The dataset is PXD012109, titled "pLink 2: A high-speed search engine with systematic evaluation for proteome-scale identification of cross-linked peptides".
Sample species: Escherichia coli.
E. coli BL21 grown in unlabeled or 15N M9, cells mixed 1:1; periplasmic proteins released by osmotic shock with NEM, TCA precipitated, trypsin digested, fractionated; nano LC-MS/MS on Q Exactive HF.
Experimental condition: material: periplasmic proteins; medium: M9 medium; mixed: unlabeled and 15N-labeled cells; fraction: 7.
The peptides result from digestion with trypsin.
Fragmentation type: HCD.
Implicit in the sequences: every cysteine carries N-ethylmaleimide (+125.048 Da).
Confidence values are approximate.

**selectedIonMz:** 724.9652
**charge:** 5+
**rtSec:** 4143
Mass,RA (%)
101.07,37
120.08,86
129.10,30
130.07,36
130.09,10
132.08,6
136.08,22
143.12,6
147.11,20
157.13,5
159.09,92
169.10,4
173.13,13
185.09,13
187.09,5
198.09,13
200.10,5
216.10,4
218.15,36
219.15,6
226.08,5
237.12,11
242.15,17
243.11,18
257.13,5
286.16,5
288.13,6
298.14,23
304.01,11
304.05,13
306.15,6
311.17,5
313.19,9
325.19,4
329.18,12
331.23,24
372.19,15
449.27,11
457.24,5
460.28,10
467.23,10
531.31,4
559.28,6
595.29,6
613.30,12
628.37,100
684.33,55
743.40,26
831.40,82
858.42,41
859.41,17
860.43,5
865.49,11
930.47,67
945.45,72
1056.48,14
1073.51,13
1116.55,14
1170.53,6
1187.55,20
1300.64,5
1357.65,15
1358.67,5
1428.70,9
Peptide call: KQDPSGAFVWTTYAALQSLQAGLNQSDDPAEIAK, confident, 99%
Modified residues: none
Molecular formula: C160H246N42O54
Error: +2.8 ppm
Observed mass: 3619.790 Da
Order not fixed by the main ion series: K1-D3, P4-G6, T11-Q20
Identified fragments: 628.37 y(6), 159.09 imm W, 120.08 b(2)-H2O++, 831.40 b(8), 945.45 y(9), 930.47 b(9), 684.33 b(7), 858.42 y(8), 101.07 imm Q, 218.15 y(2), 129.10 y(1)-H2O, 743.40 y(7), 331.23 y(3), 298.14 int. PAE, 136.08 imm Y, 147.11 y(1), 1187.55 y(11), 243.11 int. NQ, 242.15 int. LQ, 1357.65 y(13), 372.19 b(3), 1116.55 b(10), 1056.48 y(10)-NH3, 198.09 int. QS-H2O, 1073.51 y(10), 185.09 int. PS, 329.18 int. LQS, 613.30 b(6), 460.28 y(4), 130.09 y(1)-NH3, 313.19 int. ALQ, 1428.70 y(14), 559.28 int. PSGAFV, 306.15 int. YAA, 288.13 int. WT, 595.29 b(6)-H2O, 1170.53 y(11)-NH3, 200.10 int. QA, 311.17 int. LQS-H2O, 1300.64 y(12), 457.24 int. QSLQ, 860.43 b(16)-NH3++, 286.16 int. VW, 257.13 int. QAG, 169.10 int. PA, 531.31 y(5), 216.10 int. QS